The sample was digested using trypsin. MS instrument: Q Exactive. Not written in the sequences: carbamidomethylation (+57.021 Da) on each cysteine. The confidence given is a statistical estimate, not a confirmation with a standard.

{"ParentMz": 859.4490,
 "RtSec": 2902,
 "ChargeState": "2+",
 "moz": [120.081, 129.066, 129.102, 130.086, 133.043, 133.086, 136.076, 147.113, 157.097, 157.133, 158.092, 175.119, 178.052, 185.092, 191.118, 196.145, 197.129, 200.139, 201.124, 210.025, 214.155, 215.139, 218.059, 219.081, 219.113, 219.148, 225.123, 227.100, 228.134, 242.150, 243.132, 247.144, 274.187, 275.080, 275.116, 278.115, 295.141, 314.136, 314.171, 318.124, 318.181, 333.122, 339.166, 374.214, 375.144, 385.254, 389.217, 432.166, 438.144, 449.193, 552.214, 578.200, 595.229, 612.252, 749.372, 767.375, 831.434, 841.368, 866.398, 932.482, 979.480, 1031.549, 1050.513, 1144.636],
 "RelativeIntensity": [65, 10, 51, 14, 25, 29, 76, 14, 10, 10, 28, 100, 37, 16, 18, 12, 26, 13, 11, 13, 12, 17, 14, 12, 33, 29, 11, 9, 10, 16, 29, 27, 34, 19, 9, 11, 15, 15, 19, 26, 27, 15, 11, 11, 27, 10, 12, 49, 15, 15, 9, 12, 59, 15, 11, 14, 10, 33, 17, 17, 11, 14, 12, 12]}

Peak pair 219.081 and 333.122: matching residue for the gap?
Gap of 114.041 observed, consistent with residue mass 114.043 for asparagine (N).

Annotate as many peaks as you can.
  175.119 y1
  158.092 y1-17
  932.482 y8
  333.122 b3
  1031.549 y9
  219.081 b2
  1144.636 y10
  374.214 y3
  831.434 y7

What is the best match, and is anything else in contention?
SMNIQLVTSQIEAQR, probability 0.99